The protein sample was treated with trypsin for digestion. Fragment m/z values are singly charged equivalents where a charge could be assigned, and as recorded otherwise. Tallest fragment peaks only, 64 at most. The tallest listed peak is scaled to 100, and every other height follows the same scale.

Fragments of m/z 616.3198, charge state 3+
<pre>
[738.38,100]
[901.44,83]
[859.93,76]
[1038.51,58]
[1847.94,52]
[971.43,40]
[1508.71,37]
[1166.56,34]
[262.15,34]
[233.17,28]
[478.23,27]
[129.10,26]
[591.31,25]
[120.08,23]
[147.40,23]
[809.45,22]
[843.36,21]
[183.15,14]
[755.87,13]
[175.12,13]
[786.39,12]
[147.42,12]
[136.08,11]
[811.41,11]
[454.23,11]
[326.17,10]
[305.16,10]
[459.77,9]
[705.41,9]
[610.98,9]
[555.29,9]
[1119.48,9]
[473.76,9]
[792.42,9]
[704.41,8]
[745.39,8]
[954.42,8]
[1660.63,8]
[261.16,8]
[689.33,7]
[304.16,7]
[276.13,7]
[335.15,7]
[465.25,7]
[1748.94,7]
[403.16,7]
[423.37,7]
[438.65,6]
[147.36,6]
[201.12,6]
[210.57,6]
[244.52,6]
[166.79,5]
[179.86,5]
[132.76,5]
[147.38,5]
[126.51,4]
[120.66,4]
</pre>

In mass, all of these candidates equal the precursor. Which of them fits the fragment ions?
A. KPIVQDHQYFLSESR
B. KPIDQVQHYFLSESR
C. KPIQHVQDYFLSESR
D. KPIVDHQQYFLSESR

Option: B; peptide: KPIDQVQHYFLSESR.

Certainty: secure
Fragment annotation: 120.08 [imm. F], 136.08 [imm. Y], 175.12 [y1], 201.12 [int. LS], 233.17 [int. FL-CO], 261.16 [int. FL], 262.15 [y2], 326.17 [int. PID], 454.23 [int. PIDQ], 465.25 [b8-NH3(2+)], 473.76 [b8(2+)], 478.23 [y4], 555.29 [b9(2+)], 591.31 [y5], 738.38 [y6], 792.42 [b7-NH3], 809.45 [b7], 811.41 [y13(2+)], 859.93 [y14(2+)], 901.44 [y7], 1038.51 [y8], 1166.56 [y9], 1508.71 [y12]